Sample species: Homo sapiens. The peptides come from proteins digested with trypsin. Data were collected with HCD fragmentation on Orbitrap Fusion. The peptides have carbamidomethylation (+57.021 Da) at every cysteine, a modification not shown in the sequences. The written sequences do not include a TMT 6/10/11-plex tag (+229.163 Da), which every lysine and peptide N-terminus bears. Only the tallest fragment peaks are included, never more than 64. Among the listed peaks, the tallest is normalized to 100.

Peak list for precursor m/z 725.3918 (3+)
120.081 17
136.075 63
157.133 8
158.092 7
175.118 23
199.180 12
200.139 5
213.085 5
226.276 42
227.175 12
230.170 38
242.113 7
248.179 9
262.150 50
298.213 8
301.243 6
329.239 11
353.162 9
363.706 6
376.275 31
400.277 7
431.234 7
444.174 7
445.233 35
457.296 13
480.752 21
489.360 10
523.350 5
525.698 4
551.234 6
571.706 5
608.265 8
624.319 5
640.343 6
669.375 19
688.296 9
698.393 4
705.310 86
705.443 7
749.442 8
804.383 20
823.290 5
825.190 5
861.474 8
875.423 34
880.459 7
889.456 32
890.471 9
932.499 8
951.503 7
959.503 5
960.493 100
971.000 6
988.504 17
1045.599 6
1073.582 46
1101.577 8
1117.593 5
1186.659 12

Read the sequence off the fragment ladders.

The precursor appears at m/z 725.3918 with charge 3+; its neutral mass is 2173.154 Da.

y ladder as read from the C-terminus, with water plus a proton (19.018) as the base:
y1 175.118: +156.100 = R
y2 262.150: +87.032 = S
y? 551.234: +289.084 = a gap consistent with C(+57.02) + E
y? 608.265: +57.031 = G
y? 705.310: +97.045 = P
y? 804.383: +99.073 = V
y? 875.423: +71.040 = A
y? 988.504: +113.081 = L/I
y? 1101.577: +113.073 = L/I
Final y -> MH+: 1072.58 = residues not identified by this step

b series, reading in from the N-terminus, initial value a proton (1.007):
b1 329.239: +328.232 = V with the terminal +229.16
b2 400.277: +71.038 = A
b3 457.296: +57.019 = G
b5 669.375: +212.079 = a gap consistent with D + P
b7 889.456: +220.081 = a gap consistent with G + Y
b8 960.493: +71.037 = A
b9 1073.582: +113.089 = L/I
b10 1186.659: +113.077 = L/I

The steps fix VAG[212.079 Da][220.081 Da]ALLLAVPG[289.084 Da]SR, where a mass stands for residues that they leave open. L is written for L/I.

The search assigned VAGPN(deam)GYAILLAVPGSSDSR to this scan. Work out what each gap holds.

212.079 = PN(deam) (calculated 212.080)
220.081 = GY (calculated 220.085)
289.084 = SSD (calculated 289.091)
Whole peptide: calculated 2173.158 Da, measured 2173.154.

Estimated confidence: 0.98
Interpreted peaks: 136.075 imm. Y | 158.092 y1-NH3 | 175.118 y1 | 199.180 IL-CO internal | 213.085 PN(deam) internal | 227.175 IL internal | 230.170 cleaved tag | 242.113 PGS internal | 262.150 y2 | 298.213 AIL internal | 301.243 a1 | 329.239 b1 | 353.162 y7(2+) | 400.277 b2 | 444.174 PGSSD internal | 457.296 b3 | 551.234 y5 | 608.265 y6 | 669.375 b5 | 688.296 y7-NH3 | 705.310 y7 | 804.383 y8 | 875.423 y9 | 889.456 b7 | 932.499 a8 | 960.493 b8 | 988.504 y10 | 1073.582 b9 | 1101.577 y11 | 1186.659 b10